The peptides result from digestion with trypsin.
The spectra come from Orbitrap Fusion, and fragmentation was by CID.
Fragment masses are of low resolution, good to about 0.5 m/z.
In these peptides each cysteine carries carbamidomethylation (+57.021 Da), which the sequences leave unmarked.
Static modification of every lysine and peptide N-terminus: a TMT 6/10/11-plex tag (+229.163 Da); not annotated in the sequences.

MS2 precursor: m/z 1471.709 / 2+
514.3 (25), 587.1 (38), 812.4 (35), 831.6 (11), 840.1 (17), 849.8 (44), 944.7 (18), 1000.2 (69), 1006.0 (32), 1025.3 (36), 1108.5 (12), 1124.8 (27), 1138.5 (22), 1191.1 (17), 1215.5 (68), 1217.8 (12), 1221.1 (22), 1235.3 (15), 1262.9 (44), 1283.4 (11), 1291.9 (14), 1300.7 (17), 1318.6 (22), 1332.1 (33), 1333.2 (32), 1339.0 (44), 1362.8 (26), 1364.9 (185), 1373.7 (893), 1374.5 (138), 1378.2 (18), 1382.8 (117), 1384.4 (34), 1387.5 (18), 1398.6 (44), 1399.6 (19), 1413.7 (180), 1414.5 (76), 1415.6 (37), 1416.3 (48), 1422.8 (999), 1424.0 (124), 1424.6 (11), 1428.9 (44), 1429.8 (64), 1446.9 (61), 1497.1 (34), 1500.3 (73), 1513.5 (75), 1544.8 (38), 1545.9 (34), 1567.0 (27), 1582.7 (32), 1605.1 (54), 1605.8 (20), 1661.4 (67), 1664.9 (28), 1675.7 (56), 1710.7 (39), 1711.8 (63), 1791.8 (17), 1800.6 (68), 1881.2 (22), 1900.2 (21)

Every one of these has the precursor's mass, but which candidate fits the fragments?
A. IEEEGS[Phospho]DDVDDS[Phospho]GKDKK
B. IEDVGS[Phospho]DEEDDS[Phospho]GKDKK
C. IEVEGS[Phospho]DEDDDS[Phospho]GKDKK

It's B: IEDVGS[Phospho]DEEDDS[Phospho]GKDKK. The counts of b and y ions that match are 7 for A, 9 for B and 7 for C.

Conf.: 99%
Peak annotations: 1422.8 (precursor-H3PO4^2+); 1513.5 (b11); 1429.8 (y6); 1446.9 (y7-H3PO4); 1262.9 (y5); 1398.6 (b10); 1544.8 (y7); 587.1 (b3); 1025.3 (b7); 812.4 (b6-H3PO4); 1545.9 (y7 13C); 1332.1 (y6-H3PO4); 1333.2 (y6-H3PO4 13C); 1582.7 (b12-H3PO4); 1399.6 (b10 13C); 1300.7 (b10-H3PO4); 1283.4 (b9)